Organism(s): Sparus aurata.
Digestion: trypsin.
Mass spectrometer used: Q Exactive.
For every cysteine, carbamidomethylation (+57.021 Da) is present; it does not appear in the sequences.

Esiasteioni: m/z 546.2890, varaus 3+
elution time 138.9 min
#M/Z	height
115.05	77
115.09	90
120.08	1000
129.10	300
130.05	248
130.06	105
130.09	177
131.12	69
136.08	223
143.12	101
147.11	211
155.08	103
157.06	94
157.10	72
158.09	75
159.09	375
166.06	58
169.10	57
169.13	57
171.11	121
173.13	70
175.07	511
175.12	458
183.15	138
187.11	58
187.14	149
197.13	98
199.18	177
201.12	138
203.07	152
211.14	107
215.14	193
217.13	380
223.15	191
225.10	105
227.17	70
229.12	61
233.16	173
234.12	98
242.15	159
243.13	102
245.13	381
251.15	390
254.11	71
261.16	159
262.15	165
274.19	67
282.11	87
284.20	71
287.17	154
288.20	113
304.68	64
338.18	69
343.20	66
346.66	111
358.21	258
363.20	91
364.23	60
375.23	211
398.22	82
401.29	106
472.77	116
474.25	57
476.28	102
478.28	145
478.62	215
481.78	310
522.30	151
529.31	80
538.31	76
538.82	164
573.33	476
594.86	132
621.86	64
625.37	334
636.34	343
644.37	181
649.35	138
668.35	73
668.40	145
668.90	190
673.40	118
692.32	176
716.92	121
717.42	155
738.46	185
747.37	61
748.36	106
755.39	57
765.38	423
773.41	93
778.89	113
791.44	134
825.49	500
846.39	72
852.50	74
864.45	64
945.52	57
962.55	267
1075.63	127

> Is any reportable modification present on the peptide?
None.

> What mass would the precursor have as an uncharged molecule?
By the relation M = (m/z − 1.00728) × 3, M is 1635.845 Da.

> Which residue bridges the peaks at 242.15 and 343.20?
Gap of 101.05 observed, consistent with residue mass 101.05 for threonine (T).

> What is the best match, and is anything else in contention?
  IQTLETSVENFLSR (0.99)

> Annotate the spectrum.
y1 +R at 175.12; y2 +S at 262.15; y3 +L at 375.23; y4 +F at 522.30; y5 +N at 636.34; y6 +E at 765.38; y7 +V at 864.45; b2 +IQ at 242.15; b3 +T at 343.20; y1-NH3 at 158.09; y3-NH3 at 358.21; y6-H2O at 747.37; y6-NH3 at 748.36; b7-H2O at 755.39; immonium F at 120.08
Likely interfering peptide: DSPFILHSISHLIR [z=3] - b2 at 203.07; y2 at 288.20; y3 at 401.29; y5 at 625.37; y6 at 738.46; y7 at 825.49; y8 at 962.55; y9 at 1075.63